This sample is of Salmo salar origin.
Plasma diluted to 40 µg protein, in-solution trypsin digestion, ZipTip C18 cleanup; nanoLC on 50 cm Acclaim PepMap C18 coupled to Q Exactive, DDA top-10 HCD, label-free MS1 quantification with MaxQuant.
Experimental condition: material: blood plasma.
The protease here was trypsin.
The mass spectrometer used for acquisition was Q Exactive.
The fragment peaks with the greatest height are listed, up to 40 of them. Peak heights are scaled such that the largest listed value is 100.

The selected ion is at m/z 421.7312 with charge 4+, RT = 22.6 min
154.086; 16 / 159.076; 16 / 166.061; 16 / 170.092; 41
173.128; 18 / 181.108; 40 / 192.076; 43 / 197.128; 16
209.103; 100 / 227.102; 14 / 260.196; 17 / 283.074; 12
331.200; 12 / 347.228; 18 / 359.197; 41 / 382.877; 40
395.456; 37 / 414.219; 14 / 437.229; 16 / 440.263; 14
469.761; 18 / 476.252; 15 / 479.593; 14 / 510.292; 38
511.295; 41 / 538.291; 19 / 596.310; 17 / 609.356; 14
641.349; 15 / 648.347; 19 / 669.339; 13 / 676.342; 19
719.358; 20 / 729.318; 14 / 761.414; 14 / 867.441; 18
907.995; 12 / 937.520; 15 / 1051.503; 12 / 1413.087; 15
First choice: AHC(cam)VRPKPEVYSIK 90%
Intensity explained: 29%; Backbone bonds with an ion: 6 of 13; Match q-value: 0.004; Protein match: LOW QUALITY PROTEIN: complement factor I (cfi, A0ABM3EF61); Residues: 484-497; Protein's organism: Salmo salar; Observed mass: 1682.896 Da
Ion assignments: [(260.196, "y2"), (347.228, "y3"), (510.292, "y4"), (609.356, "y5"), (538.291, "y13^3"), (209.103, "b2"), (669.339, "b11^2"), (181.108, "a2")]